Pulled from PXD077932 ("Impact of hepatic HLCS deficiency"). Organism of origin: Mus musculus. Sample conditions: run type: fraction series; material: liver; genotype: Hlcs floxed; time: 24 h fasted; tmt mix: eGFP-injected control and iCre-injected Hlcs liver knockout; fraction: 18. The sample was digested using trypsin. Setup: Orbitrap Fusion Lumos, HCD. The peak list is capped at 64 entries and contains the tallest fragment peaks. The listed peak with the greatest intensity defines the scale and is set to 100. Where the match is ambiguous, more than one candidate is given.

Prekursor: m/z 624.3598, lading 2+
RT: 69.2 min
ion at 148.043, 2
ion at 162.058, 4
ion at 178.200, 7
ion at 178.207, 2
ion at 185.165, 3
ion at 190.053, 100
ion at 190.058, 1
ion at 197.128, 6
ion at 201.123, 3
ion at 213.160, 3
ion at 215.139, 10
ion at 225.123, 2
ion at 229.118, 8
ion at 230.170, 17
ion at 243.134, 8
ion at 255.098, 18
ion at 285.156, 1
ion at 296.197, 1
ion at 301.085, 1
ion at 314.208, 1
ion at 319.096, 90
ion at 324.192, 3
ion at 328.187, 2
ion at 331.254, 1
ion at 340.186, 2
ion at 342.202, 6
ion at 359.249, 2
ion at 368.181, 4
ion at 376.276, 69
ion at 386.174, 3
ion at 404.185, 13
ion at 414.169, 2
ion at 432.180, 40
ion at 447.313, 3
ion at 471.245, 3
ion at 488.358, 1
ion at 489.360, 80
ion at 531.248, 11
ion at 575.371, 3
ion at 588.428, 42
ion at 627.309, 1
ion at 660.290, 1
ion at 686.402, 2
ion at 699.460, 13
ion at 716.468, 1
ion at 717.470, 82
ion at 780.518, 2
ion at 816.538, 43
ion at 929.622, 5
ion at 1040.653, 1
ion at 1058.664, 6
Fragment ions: 190.053 is b1; 319.096 is b2; 717.470 is y4; 489.360 is y2; 376.276 is y1; 816.538 is y5; 588.428 is y3; 432.180 is b3; 255.098 is b2-CH4SO; 230.170 is tag ion; 699.460 is y4-H2O; 404.185 is a3; 531.248 is b4; 215.139 is int. EL-CO; 229.118 is int. VE; 243.134 is int. EL; 342.202 is int. ELV; 1058.664 is y7; 929.622 is y6; 368.181 is b3-CH4SO; 162.058 is a1; 201.123 is int. VE-CO; 185.165 is int. LV-CO; 471.245 is int. ELVE; 213.160 is int. LV; 324.192 is int. ELV-H2O; 328.187 is int. VEV; 359.249 is y1-NH3; 225.123 is int. EL-H2O; 414.169 is b3-H2O; 1040.653 is y7-H2O; 660.290 is b5; 301.085 is b2-H2O
Peptide matches:
- [Acetyl]-M[Oxidation]ELVEVLK[TMT6plex], very high, 99%
Modifications: acetylation on the N-terminus, oxidation on M1 and a TMT 6/10/11-plex tag on K8
Elemental formula: C53[13C]4H99N10[15N]O17S
Calculated mass: 1246.7046 Da
Error: +0.4 ppm
Explained intensity: 95%
Bonds covered: 7 of 7
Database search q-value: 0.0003
Source protein: NADH dehydrogenase [ubiquinone] 1 alpha subcomplex subunit 12 (Ndufa12, Q7TMF3)
Observed mass: 1246.705 Da